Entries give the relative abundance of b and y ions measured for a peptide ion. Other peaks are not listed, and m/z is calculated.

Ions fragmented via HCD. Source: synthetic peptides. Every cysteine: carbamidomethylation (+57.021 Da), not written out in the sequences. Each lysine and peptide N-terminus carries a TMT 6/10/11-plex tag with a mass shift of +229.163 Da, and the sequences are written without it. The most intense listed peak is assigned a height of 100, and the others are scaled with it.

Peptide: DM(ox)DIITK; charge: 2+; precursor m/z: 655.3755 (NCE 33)
345.197  100.00 <b1>
376.276  49.00 <y1>
477.323  56.01 <y2>
492.233  8.00 <b2>
590.407  42.99 <y3>
607.260  72.02 <b3>
703.492  87.01 <y4>
720.344  15.00 <b4>
818.518  12.00 <y5>
833.428  12.00 <b5>
934.475  5.00 <b6>
965.554  11.00 <y6>

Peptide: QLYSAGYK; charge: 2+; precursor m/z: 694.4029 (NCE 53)
358.229  100.00 <b1>
376.276  11.00 <y1>
471.313  18.01 <b2>
539.339  2.00 <y2>
596.361  2.00 <y3>
634.376  4.00 <b3>
721.408  2.00 <b4>

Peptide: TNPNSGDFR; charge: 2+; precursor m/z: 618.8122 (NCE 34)
175.119  5.00 <y1>
322.187  100.00 <y2>
331.218  6.00 <b1>
445.261  12.00 <b2>
656.357  2.00 <b4>
743.389  2.00 <b5>
792.363  5.00 <y7>
800.410  1.00 <b6>
906.406  3.00 <y8>
915.437  49.00 <b7>
1062.505  2.00 <b8>

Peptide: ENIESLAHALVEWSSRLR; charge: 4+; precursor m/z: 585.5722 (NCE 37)
175.119  18.01 <y1>
288.203  5.00 <y2>
359.213  9.00 <b1>
402.727  25.00 <y6 2+>
451.918  52.98 <y11 3+>
467.249  7.00 <y7 2+>
473.256  43.99 <b2>
475.597  12.00 <y12 3+>
516.783  12.00 <y8 2+>
531.336  3.00 <y4>
542.302  7.00 <y14 3+>
562.301  11.00 <b8 2+>
573.325  38.99 <y9 2+>
586.340  41.99 <b3>
597.819  14.00 <b9 2+>
608.844  100.00 <y10 2+>
618.368  4.00 <y5>
654.361  9.00 <b10 2+>
677.373  85.01 <y11 2+>
703.896  5.00 <b11 2+>
712.891  54.00 <y12 2+>
715.382  37.99 <b4>
769.434  16.00 <y13 2+>
802.414  52.00 <b5>
804.448  12.00 <y6>
812.950  32.01 <y14 2+>
877.471  14.00 <y15 2+>
915.498  27.00 <b6>
933.490  7.00 <y7>
986.536  38.99 <b7>

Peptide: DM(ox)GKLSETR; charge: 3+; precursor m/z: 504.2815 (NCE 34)
175.119  14.00 <y1>
276.167  100.00 <y2>
345.197  11.00 <b1>
405.209  2.00 <y3>
453.760  5.00 <b4 2+>
481.795  1.00 <y6 2+>
492.241  2.00 <y4>
510.302  18.01 <b5 2+>
553.818  7.00 <b6 2+>
583.824  8.00 <y8 2+>
605.325  2.00 <y5>
618.339  62.99 <b7 2+>
668.863  7.00 <b8 2+>

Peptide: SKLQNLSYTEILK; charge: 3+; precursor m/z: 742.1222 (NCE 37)
317.202  11.00 <b1>
337.734  17.00 <b2 2+>
376.276  64.99 <y1>
394.276  18.99 <b3 2+>
458.305  54.98 <b4 2+>
489.360  49.00 <y2>
515.326  100.00 <b5 2+>
571.869  31.01 <b6 2+>
598.360  1.00 <y8 2+>
602.444  21.00 <y3>
615.385  30.00 <b7 2+>
674.460  10.00 <b2>
696.916  5.00 <b8 2+>
731.486  10.00 <y4>
747.440  3.00 <b9 2+>

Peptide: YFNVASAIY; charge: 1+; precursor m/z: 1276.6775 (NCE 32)
393.234  33.01 <b1>
540.302  30.00 <b2>
654.345  100.00 <b3>
753.413  79.00 <b4>
824.450  68.02 <b5>
911.482  64.99 <b6>
982.520  56.98 <b7>
1095.604  29.00 <b8>

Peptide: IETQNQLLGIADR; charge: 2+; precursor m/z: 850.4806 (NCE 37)
175.119  100.00 <y1>
290.146  6.00 <y2>
343.254  41.99 <b1>
361.183  13.00 <y3>
472.297  39.99 <b2>
474.267  4.00 <y4>
531.289  21.00 <y5>
573.345  18.99 <b3>
644.373  13.00 <y6>
701.403  24.00 <b4>
757.457  10.00 <y7>
815.446  18.99 <b5>
885.515  6.00 <y8>
943.505  32.01 <b6>
999.558  10.00 <y9>
1056.589  18.01 <b7>
1127.617  7.00 <y10>
1169.673  8.00 <b8>
1226.694  9.00 <b9>
1228.664  20.00 <y11>
1357.707  21.00 <y12>
1525.842  10.00 <b12>

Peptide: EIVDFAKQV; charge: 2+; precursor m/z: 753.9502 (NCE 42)
246.145  1.00 <y2>
359.213  100.00 <b1>
472.297  41.99 <b2>
571.365  18.01 <b3>
603.403  17.00 <y3>
631.381  8.00 <b7 2+>
674.440  10.00 <y4>
686.392  58.98 <b4>
695.411  3.00 <b8 2+>
821.508  15.00 <y5>
833.461  16.00 <b5>
904.498  12.00 <b6>
936.535  9.00 <y6>
1035.604  6.00 <y7>
1148.688  3.00 <y8>

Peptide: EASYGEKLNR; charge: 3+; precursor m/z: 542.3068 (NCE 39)
175.119  100.00 <y1>
289.162  9.00 <y2>
359.213  35.01 <b1>
380.256  34.01 <y4 2+>
402.246  12.00 <y3>
430.250  20.00 <b2>
444.777  3.00 <y5 2+>
473.288  8.00 <y6 2+>
517.282  52.00 <b3>
554.819  11.00 <y7 2+>
598.335  35.01 <y8 2+>
612.337  79.00 <b7 2+>
633.854  48.00 <y9 2+>
668.879  29.00 <b8 2+>
680.345  14.00 <b4>
725.901  62.01 <b9 2+>
737.367  16.00 <b5>
759.504  3.00 <y4>
866.409  14.00 <b6>
945.568  3.00 <y6>
1108.631  2.00 <y7>
1195.663  2.00 <y8>
1266.700  3.00 <y9>

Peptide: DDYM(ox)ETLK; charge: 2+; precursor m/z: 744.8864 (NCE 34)
345.197  43.99 <b1>
376.276  56.98 <y1>
460.224  100.00 <b2>
489.360  25.00 <y2>
590.407  28.00 <y3>
623.287  22.00 <b3>
719.450  17.00 <y4>
770.323  3.00 <b4>
866.485  2.00 <y5>
899.365  4.00 <b5>
1000.413  3.00 <b6>
1029.549  4.00 <y6>
1113.497  4.00 <b7>
1144.576  3.00 <y7>

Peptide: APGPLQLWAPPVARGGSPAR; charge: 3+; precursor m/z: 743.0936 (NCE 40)
175.119  69.24 <y1>
301.207  88.48 <b1>
343.209  10.25 <y3>
386.215  2.56 <y8 2+>
398.260  5.13 <b2>
430.241  1.28 <y4>
455.282  56.40 <b3>
484.275  2.56 <y10 2+>
487.262  3.85 <y5>
532.802  50.00 <y11 2+>
544.284  20.51 <y6>
552.334  2.56 <b4>
568.320  21.79 <y12 2+>
661.360  29.49 <y13 2+>
665.418  35.89 <b5>
700.385  1.28 <y7>
717.902  23.07 <y14 2+>
771.422  2.56 <y8>
781.931  17.94 <y15 2+>
793.477  60.25 <b6>
838.473  6.41 <y16 2+>
870.490  2.56 <y9>
887.000  12.82 <y17 2+>
899.520  1.28 <b16 2+>
906.561  39.75 <b7>
915.510  16.66 <y18 2+>
943.036  2.56 <b17 2+>
964.037  100.00 <y19 2+>
967.543  6.41 <y10>
991.562  2.56 <b18 2+>
1064.596  35.89 <y11>
1092.640  8.97 <b8>
1135.633  12.82 <y12>
1163.677  8.97 <b9>
1321.712  8.97 <y13>
1434.796  3.85 <y14>

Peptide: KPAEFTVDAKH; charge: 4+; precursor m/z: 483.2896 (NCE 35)
156.077  91.99 <y1>
257.171  12.00 <y2 2+>
292.690  30.00 <y3 2+>
294.218  23.00 <b1 2+>
350.203  12.00 <y4 2+>
378.263  8.00 <b3 2+>
399.737  4.00 <y5 2+>
442.784  75.98 <b4 2+>
513.335  22.00 <y2>
516.318  64.01 <b5 2+>
523.795  2.00 <y7 2+>
566.842  62.01 <b6 2+>
584.372  16.00 <y3>
587.428  9.00 <b1>
592.361  100.00 <b10 3+>
616.376  11.00 <b7 2+>
623.835  2.00 <y9 2+>
672.361  4.00 <y10 2+>
673.890  66.99 <b8 2+>
699.399  28.00 <y4>
709.408  13.00 <b9 2+>
798.467  6.00 <y5>
884.561  3.00 <b4>
899.515  3.00 <y6>